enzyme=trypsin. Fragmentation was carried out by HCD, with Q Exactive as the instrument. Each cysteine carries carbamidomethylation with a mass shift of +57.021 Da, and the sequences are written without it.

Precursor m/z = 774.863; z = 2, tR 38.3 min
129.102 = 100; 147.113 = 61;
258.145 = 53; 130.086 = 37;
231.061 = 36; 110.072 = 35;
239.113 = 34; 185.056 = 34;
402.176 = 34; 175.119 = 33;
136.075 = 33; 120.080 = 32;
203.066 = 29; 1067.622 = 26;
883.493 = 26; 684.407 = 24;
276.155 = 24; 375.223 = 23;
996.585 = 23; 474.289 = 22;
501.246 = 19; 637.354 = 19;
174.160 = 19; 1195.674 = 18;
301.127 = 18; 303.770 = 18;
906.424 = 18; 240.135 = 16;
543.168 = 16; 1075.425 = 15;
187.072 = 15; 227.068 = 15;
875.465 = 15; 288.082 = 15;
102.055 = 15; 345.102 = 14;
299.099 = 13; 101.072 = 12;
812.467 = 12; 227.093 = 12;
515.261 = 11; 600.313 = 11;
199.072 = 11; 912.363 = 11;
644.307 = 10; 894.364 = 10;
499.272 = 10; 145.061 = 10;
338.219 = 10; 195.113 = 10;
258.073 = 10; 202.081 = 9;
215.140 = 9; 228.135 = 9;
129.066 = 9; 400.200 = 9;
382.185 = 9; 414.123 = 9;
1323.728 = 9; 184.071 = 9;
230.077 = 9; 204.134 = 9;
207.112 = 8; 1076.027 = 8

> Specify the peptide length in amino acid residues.
Residues: 14.

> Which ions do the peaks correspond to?
- y1 +K, 147.113
- y2 +E, 276.155
- y3 +V, 375.223
- y4 +V, 474.289
- y5 +Y, 637.354
- y7 +TH, 875.465
- b2 +DD, 231.061
- b3 +G, 288.082
- b4 +G, 345.102
- b9, 912.363
- b10 +Y, 1075.425
- y1-H2O, 129.102
- y1-NH3, 130.086
- y2-H2O, 258.145
- b5-H2O, 414.123
- b6-H2O, 543.168
- b9-H2O, 894.364
- a2, 203.066
- GGS-H2O internal, 184.071
- GGS internal, 202.081
- DGG internal, 230.077
- HYV internal, 400.200
- THY internal, 402.176
- THYV internal, 501.246
- ITHY internal, 515.261
- Imm-E, 102.055
- Imm-H, 110.072
- Imm-Y, 136.075

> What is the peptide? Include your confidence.
DDGGSEITHYVVEK
Match probability: 0.99